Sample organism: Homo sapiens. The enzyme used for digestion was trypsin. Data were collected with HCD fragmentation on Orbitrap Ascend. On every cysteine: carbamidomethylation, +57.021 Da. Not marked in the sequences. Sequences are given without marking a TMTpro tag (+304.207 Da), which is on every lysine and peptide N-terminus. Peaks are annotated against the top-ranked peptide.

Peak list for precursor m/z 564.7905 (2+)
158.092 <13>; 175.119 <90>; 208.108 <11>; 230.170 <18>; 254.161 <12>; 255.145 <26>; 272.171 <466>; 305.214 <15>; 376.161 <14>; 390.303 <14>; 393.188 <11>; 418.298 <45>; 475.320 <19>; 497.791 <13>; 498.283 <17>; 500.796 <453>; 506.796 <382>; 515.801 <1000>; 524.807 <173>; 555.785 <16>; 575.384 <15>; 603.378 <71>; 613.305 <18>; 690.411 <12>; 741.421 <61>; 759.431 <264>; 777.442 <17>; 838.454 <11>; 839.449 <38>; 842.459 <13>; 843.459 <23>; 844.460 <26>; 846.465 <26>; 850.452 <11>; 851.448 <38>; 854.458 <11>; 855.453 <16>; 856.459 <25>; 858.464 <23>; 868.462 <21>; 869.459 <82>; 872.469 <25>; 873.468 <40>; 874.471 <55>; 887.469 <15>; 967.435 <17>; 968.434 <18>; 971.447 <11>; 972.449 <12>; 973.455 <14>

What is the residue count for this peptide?
Residue count: 7.

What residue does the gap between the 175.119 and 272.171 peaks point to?
The gap amounts to 97.052; the matching residue is proline (P) at residue mass 97.053.

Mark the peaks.
y1 +R at 175.12; y2 +P at 272.17; b1 +L at 418.30; b2 +G at 475.32; b3 +Q at 603.38; b4 +S at 690.41; y1-NH3 at 158.09; y2-H2O at 254.16; y2-NH3 at 255.15; y6-H3PO4 at 613.31; b5-H3PO4 at 759.43; a1 at 390.30; a3 at 575.38; parent-H3PO4^2 at 515.80; parent-H2O^2 at 555.79; tag ion at 305.21

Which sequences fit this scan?
LGQSS[Phospho]PR (99%)

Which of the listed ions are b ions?
b1, b2, b3 and b4.